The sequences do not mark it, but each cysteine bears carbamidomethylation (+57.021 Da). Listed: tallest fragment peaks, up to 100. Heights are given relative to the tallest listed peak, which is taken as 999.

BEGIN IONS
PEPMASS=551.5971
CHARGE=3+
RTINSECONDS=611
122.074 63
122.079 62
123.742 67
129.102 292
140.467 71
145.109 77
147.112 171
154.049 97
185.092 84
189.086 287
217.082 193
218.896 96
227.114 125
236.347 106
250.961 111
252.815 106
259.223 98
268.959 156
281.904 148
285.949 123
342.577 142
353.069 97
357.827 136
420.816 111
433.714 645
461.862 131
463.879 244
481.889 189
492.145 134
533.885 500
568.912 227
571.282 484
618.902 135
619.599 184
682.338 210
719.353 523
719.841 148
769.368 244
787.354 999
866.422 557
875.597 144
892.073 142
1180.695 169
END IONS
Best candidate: SESRPTEPSYDEKK (confidence 90%)
PTMs: none; Elemental formula: C69H109N19O28; Calculated mass: 1651.7689 Da; Mass error: +0.3 ppm; Bonds covered: 5 of 13; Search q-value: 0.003; Observed mass: 1651.769 Da; Order not fixed by the main ion series: S1-E2, S3-E7, Y10-K13
Peak identities: 129.102 -> y1-H2O; 147.112 -> y1; 189.086 -> a2; 217.082 -> b2; 433.714 -> y7 2+; 682.338 -> y5; 769.368 -> y6; 787.354 -> b7; 866.422 -> y7

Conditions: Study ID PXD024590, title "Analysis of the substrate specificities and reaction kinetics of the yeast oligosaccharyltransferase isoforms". The sample comes from Saccharomyces cerevisiae. The sample: strain: BY4742 derivative; material: purified oligosaccharyltransferase complex; genotype: OST3 complex only (ost6 deletion, OST3 overexpression, OST4-1D4 tag); extract: tryptic peptides, EndoH deglycosylated. Proteins were proteolysed with trypsin. Instrument = Q Exactive; fragmentation = HCD.